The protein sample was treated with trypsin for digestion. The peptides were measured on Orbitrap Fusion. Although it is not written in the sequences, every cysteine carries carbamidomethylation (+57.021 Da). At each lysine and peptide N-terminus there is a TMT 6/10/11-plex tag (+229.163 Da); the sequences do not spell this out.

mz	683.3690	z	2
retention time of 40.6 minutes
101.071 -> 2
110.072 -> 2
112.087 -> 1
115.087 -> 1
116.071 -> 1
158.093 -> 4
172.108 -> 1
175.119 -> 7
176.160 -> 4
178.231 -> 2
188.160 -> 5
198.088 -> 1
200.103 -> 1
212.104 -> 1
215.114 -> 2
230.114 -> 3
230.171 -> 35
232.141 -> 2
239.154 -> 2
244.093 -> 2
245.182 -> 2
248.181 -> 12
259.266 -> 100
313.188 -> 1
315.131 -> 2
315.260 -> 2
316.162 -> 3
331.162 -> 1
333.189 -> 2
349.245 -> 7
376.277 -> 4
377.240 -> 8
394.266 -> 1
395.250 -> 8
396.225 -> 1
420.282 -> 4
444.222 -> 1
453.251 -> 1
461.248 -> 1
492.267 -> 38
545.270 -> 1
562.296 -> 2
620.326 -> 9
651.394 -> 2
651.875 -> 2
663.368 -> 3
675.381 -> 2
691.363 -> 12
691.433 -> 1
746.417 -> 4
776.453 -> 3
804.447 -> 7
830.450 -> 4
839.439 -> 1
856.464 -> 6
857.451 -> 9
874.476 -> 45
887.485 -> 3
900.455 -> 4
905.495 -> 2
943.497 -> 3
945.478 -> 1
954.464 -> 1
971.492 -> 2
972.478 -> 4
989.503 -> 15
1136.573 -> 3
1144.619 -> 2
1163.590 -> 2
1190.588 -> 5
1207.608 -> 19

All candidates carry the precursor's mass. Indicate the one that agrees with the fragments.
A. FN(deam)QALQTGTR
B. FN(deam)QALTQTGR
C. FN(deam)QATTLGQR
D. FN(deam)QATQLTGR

B.

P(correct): 99%
Fragment assignments: 101.071 (immonium Q), 112.087 (immonium R-NH3), 158.093 (y1-NH3), 172.108 (int QA-CO), 175.119 (y1), 200.103 (int QA), 212.104 (int TQ-H2O), 215.114 (y2-NH3), 230.114 (int TQ), 230.171 (intact tag), 232.141 (y2), 244.093 (int N(deam)Q), 313.188 (int QAL), 315.131 (int N(deam)QA), 316.162 (y3-NH3), 331.162 (int TQT), 333.189 (y3), 349.245 (a1), 377.240 (b1), 444.222 (y4-NH3), 461.248 (y4), 492.267 (b2), 545.270 (y5-NH3), 562.296 (y5), 620.326 (b3), 663.368 (a4), 675.381 (y6), 691.363 (b4), 746.417 (y7), 776.453 (a5), 804.447 (b5), 856.464 (y8-H2O), 857.451 (y8-NH3), 874.476 (y8), 887.485 (b6-H2O), 905.495 (b6), 971.492 (y9-H2O), 972.478 (y9-NH3), 989.503 (y9)